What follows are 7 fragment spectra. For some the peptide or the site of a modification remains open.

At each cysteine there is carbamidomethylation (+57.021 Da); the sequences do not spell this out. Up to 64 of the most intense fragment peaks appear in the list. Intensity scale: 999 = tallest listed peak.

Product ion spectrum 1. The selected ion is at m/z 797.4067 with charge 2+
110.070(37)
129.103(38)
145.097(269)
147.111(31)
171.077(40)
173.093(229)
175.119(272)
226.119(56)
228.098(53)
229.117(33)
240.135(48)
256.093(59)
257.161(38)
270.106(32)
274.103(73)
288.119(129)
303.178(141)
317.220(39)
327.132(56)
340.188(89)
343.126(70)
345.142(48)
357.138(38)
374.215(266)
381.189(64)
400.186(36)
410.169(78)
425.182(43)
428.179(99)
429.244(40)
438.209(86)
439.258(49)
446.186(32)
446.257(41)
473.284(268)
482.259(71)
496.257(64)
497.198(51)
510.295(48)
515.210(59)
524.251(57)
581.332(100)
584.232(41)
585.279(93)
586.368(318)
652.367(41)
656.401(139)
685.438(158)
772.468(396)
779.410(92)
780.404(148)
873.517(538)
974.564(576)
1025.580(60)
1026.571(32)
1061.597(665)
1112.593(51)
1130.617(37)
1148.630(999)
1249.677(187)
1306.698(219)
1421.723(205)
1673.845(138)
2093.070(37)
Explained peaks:
175.119,y1+
303.178,y3+
374.215,y4+
473.284,y5+
586.368,y6+
685.438,y7+
772.468,y8+
873.517,y9+
974.564,y10+
1061.597,y11+
1148.630,y12+
1249.677,y13+
1306.698,y14+
1421.723,y15+
173.093,b2+
288.119,b3+
345.142,b4+
446.186,b5+
1130.617,y12-H2O+
270.106,b3-H2O+
327.132,b4-H2O+
428.179,b5-H2O+
515.210,b6-H2O+
145.097,a2+
256.093,int(N[Deamidated]GT-H2O)
274.103,int(N[Deamidated]GT)
Rank 1: TAN[Deamidated]GTSSTTSVIVAGAR, very high
Elemental formula: C64H112N20O27
Precursor mass error: -1.1 ppm
Intensity explained: 73%
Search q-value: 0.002
Residues whose order the peaks leave open: T1-A2, G15-A16

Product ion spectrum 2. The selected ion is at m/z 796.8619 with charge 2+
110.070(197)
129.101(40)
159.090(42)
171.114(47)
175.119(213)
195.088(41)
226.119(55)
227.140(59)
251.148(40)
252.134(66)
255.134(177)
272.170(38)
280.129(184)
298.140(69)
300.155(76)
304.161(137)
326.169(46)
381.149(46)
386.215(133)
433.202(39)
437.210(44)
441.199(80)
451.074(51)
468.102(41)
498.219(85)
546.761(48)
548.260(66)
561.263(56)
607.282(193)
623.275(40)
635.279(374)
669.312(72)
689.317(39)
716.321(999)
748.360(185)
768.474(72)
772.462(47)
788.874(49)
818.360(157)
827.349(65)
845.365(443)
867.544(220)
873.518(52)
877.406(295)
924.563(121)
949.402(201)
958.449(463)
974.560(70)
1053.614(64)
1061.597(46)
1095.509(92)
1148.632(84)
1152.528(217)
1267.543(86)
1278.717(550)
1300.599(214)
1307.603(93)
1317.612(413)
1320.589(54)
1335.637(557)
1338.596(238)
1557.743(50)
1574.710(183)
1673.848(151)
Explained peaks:
175.119,y1+
304.161,y2+
433.202,y3+
716.321,y6+
845.365,y7+
958.449,y8+
1095.509,y9+
548.260,y9++
1152.528,y10+
1338.596,y12+
255.134,b2+
326.169,b3+
441.199,b4+
498.219,b5+
635.279,b6+
748.360,b7+
877.406,b8+
827.349,y7-H2O+
1320.589,y12-H2O+
227.140,a2+
607.282,a6+
195.088,int(GH)
251.148,int(HL)
381.149,int(ADGH)
110.070,immonium H
Rank 1: [Delta:H(2)C(2)]-IDADGHLEPGEEER, high
Precursor mass error: -1.4 ppm
Intensity explained: 51%
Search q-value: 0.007
Residues whose order the peaks leave open: I1-D2, P9-E11

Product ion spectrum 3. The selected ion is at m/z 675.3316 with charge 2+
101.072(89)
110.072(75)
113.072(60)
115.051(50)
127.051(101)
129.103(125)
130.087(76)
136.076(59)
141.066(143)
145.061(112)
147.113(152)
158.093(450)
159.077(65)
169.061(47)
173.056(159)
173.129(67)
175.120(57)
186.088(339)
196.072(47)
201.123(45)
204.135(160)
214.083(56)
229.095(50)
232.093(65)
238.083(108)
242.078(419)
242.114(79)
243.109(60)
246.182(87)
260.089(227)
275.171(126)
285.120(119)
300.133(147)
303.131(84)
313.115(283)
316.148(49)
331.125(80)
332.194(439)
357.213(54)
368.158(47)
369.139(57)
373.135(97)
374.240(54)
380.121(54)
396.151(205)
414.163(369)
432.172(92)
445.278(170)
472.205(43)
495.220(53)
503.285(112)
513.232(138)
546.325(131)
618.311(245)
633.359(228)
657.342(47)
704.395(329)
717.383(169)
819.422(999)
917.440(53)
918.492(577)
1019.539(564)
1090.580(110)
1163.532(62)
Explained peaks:
147.113,y1+
204.135,y2+
275.171,y3+
332.194,y4+
445.278,y5+
546.325,y6+
633.359,y7+
704.395,y8+
819.422,y9+
918.492,y10+
1019.539,y11+
1090.580,y12+
173.056,b2+
260.089,b3+
331.125,b4+
432.172,b5+
129.103,y1-H2O+
130.087,y1-NH3+
242.078,b3-H2O+
313.115,b4-H2O+
414.163,b5-H2O+
513.232,b6-H2O+
145.061,a2+
232.093,a3+
303.131,a4+
141.066,int(SA-H2O)
159.077,int(SA)
173.129,int(TV-CO)
186.088,int(GAG)
201.123,int(TV)
Rank 1: N[Deamidated]GSATVDASTLGAGK, very high
Elemental formula: C54H92N16O24
Precursor mass error: +1.2 ppm
Intensity explained: 69%
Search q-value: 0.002
Residues whose order the peaks leave open: N1-G2

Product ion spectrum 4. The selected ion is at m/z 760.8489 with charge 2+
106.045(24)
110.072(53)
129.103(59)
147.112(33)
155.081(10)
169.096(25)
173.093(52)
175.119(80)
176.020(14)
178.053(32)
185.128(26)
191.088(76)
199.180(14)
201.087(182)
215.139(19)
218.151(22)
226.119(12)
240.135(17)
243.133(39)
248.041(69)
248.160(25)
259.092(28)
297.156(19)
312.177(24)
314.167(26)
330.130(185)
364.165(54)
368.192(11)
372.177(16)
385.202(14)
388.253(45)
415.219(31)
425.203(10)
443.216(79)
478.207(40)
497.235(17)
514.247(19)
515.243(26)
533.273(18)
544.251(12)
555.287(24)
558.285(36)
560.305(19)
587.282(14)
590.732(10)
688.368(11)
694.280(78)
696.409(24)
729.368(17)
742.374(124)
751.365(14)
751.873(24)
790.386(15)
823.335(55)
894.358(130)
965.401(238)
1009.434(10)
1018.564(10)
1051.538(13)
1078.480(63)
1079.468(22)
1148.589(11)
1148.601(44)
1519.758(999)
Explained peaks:
147.112,y1+
364.165,y3+
478.207,y4+
694.280,y6+
823.335,y7+
894.358,y8+
965.401,y9+
1078.480,y10+
201.087,b2+
330.130,b3+
443.216,b4+
129.103,y1-H2O+
587.282,y11-H2O++
425.203,b4-H2O+
173.093,a2+
415.219,a4+
372.177,int(EEL)
Rank 1: AEELIAAESENCGK, very high
Elemental formula: C61H101N17O26S
Precursor mass error: +0.5 ppm
Intensity explained: 37%
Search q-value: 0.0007
Residues whose order the peaks leave open: A1-E2, S9-E10, C12-G13

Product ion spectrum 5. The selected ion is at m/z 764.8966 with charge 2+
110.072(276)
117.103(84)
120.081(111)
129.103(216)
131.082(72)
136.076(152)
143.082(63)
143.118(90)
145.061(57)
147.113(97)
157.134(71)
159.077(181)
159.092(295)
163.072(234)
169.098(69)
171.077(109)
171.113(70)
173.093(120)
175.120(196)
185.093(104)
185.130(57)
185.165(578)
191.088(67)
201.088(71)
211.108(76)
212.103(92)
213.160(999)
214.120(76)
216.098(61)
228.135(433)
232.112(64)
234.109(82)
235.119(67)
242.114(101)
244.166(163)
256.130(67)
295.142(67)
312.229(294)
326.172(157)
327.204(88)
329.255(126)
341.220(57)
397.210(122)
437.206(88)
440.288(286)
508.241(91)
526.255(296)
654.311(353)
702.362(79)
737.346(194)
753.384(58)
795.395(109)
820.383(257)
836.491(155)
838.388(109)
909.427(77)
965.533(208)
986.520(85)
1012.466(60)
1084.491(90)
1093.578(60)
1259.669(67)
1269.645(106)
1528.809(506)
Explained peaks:
163.072,y2+
234.109,y3+
213.160,b2+
312.229,b3+
440.288,b4+
836.491,b8+
965.533,b9+
145.061,y2-H2O+
216.098,y3-H2O+
185.165,a2+
326.172,int(PLD)
327.204,int(VVQ)
397.210,int(PLDA)
526.255,int(PLDAE)
654.311,int(PLDAEQ)
Rank 1: IVVQPLDAEQTTASG, very high
Elemental formula: C65H109N17O25
Precursor mass error: +0.4 ppm
Intensity explained: 40%
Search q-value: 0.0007
Residues whose order the peaks leave open: I1-V2, P5-A8, Q10-T12, S14-G15

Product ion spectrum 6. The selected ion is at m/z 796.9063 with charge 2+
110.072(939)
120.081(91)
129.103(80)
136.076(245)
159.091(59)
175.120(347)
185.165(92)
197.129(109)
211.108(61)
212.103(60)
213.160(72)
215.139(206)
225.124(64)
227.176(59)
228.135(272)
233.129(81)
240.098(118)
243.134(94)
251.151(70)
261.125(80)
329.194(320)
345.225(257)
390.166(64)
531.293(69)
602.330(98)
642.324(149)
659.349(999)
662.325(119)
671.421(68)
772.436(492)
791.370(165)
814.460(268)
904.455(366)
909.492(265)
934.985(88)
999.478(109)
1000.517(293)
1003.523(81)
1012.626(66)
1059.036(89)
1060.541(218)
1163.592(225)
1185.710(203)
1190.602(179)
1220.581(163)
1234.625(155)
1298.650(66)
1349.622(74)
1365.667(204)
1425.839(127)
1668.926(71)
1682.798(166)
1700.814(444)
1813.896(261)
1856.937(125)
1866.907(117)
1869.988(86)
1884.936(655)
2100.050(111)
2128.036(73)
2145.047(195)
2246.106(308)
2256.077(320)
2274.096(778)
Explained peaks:
175.120,y1+
814.460,y7+
1000.517,y9+
1163.592,y10+
1234.625,y11+
1365.667,y12+
228.135,b2+
329.194,y3-H2O+
211.108,b2-NH3+
136.076,immonium Y
159.091,immonium W
Rank 1: VQMAYGEPAWLATR, moderate

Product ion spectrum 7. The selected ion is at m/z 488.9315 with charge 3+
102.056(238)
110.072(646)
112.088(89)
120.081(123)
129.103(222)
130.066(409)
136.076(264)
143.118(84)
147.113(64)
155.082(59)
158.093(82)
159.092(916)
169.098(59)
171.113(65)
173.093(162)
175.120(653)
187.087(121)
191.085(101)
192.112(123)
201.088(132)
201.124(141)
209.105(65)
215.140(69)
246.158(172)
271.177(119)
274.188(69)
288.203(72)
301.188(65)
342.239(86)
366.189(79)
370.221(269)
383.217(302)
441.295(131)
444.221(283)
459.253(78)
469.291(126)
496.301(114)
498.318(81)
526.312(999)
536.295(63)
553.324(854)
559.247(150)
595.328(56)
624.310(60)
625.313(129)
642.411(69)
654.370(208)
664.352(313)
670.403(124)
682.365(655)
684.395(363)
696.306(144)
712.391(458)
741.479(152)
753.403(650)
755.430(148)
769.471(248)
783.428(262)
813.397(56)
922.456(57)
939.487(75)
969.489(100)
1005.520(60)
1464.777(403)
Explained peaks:
175.120,y1+
246.158,y2+
383.217,y3+
192.112,y3++
496.301,y4+
553.324,y5+
682.365,y6+
753.403,y7+
939.487,y8+
370.221,b3+
469.291,b4+
526.312,b5+
712.391,b6+
783.428,b7+
969.489,b9+
158.093,y1-NH3+
366.189,y3-NH3+
536.295,y5-NH3+
664.352,y6-H2O+
922.456,y8-NH3+
441.295,a4+
498.318,a5+
684.395,a6+
755.430,a7+
143.118,int(GL-CO)
171.113,int(GL)
173.093,int(AE-CO)
201.088,int(AE)
209.105,int(HA)
102.056,immonium E
110.072,immonium H
112.088,immonium R-NH3
159.092,immonium W
Rank 1: RVNVGWAEGLHAR, very high
Elemental formula: C64H101N23O17
Precursor mass error: -1.3 ppm
Intensity explained: 69%
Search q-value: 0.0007
Residues whose order the peaks leave open: R1-N3

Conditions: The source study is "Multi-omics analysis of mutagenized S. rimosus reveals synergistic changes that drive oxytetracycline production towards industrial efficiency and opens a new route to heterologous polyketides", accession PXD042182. The specimen is from Streptomyces rimosus subsp. rimosus. Protease used: trypsin. The mass spectrometer used for acquisition was Q Exactive HF. Charge deconvolution was applied to those fragments whose charge was readable.